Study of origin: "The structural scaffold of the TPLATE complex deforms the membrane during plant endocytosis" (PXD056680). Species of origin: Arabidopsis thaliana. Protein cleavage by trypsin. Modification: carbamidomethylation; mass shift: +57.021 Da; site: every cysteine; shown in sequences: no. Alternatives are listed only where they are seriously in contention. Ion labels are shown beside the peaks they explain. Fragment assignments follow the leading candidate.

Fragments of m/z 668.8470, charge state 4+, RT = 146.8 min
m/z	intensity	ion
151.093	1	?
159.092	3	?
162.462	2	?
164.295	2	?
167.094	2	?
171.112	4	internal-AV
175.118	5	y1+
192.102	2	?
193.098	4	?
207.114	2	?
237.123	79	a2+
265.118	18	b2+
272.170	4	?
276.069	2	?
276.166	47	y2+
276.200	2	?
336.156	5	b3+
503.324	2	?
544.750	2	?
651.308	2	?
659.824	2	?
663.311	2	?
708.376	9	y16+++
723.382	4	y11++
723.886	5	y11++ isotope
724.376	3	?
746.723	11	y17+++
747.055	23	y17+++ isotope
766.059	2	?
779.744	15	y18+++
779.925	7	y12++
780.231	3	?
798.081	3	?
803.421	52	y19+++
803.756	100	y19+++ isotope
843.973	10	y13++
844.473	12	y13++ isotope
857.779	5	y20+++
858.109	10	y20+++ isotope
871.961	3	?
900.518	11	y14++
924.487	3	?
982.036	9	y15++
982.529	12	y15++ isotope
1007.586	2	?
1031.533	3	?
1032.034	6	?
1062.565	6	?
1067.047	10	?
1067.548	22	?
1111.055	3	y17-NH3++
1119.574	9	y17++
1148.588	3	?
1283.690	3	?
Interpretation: TYAVDCYLKLLVRLCHIYDTR
ID confidence: 99%
Modified residues: only the fixed ones
Chemical formula: C120H190N32O33S2
Precursor error: -1.0 ppm
Share of listed intensity explained: 81%
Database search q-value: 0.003
Neutral mass: 2671.359 Da